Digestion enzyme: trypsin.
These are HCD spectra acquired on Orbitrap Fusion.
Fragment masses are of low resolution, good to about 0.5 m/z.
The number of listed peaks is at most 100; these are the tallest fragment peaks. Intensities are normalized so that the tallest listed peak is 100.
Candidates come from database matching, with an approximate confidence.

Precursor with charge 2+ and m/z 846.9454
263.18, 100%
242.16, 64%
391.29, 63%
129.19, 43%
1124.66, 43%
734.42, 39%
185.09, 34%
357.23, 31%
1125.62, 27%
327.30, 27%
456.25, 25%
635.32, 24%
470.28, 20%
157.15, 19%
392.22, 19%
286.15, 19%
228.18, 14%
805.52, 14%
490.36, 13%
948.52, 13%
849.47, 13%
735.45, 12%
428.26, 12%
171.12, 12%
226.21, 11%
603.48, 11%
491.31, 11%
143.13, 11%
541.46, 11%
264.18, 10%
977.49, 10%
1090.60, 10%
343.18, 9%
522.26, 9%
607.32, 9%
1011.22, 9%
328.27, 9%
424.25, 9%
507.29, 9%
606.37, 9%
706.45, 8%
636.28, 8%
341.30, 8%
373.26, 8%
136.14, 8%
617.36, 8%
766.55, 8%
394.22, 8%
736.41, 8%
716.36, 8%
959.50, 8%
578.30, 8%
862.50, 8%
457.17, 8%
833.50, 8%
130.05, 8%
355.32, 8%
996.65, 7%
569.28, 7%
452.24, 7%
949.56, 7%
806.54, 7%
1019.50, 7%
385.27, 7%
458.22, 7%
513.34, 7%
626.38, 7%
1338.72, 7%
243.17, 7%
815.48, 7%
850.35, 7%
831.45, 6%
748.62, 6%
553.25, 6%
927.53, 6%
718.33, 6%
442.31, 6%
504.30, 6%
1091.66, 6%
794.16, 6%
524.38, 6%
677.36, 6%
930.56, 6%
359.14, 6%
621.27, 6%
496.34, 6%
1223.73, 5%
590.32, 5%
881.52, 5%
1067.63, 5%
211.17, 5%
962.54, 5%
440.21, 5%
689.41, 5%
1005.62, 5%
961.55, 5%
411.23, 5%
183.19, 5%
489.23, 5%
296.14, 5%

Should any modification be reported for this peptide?
Negative.

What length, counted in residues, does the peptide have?
Length: 16 residues.

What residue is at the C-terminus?
It is phenylalanine (F).

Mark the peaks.
immonium Y	136.14
a2	157.15
b2	185.09
b3	242.16
y2	263.18
a4	327.30
b4	355.32
y3-H2O	373.26
y3	391.29
y3 13C	392.22
a5	442.31
b5-H2O	452.24
b5	470.28
y4	490.36
a6	541.46
b6	569.28
y5	603.48
b7	626.38
y6	766.55
y7	881.52
b10	927.53
y8	996.65
y9	1067.63
b11	1090.60
b11 13C	1091.66
y10	1124.66
y10 13C	1125.62
y11	1223.73
y12	1338.72

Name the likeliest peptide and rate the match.
IAGLDVGADDYLVKPF
Posterior probability: 0.99
Could also be: none